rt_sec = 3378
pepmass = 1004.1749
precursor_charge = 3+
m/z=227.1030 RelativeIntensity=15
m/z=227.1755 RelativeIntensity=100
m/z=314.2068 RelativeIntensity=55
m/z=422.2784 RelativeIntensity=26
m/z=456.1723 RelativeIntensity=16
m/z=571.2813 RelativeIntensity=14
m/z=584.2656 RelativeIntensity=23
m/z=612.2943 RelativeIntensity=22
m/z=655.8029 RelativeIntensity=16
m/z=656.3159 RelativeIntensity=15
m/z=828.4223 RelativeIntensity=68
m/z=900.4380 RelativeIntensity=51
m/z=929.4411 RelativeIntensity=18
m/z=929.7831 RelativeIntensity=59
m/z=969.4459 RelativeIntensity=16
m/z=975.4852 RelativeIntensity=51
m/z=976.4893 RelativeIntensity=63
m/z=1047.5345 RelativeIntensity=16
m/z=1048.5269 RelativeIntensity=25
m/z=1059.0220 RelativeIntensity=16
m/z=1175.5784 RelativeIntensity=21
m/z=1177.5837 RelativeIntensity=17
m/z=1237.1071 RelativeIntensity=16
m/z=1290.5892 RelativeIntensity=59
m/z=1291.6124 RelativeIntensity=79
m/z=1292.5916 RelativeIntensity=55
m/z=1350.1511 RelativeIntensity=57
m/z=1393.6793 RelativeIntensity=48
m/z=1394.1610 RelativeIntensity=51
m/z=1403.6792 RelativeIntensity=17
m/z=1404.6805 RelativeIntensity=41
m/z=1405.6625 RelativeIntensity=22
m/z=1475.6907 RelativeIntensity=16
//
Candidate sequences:
#1 ILSPEGGDKPTGELAAAIDEAFGSFDKFK | 0.90
Modifications: none; Chemical formula: C136H208N32O45; Error: +1.9 ppm; Share of listed intensity explained: 52%; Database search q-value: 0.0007; Protein: Superoxide dismutase (RAM_43515, A0A9R0P6M6); Location: 82-110; Neutral mass: 3009.503 Da; Order not fixed by the main ion series: P4-A17, E20-A21, G23-D26, K27-K29
Peak labels: internal PE = 227.1030 | b2 = 227.1755 | b3 = 314.2068 | y3 = 422.2784 | internal PEGGD = 456.1723 | internal PEGGDK = 584.2656 | y7 = 828.4223 | y8 = 975.4852 | y20-H2O(2+) = 1048.5269 | y10 = 1175.5784 | y11 = 1290.5892 | y25-H2O(2+) = 1291.6124 | b27-H2O(2+) = 1350.1511 | y12 = 1403.6792

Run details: Derived from Amycolatopsis mediterranei S699. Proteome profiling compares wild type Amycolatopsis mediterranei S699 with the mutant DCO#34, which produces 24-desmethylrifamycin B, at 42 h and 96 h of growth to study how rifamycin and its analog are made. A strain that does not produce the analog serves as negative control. Digestion was done with trypsin. The data come from Q Exactive.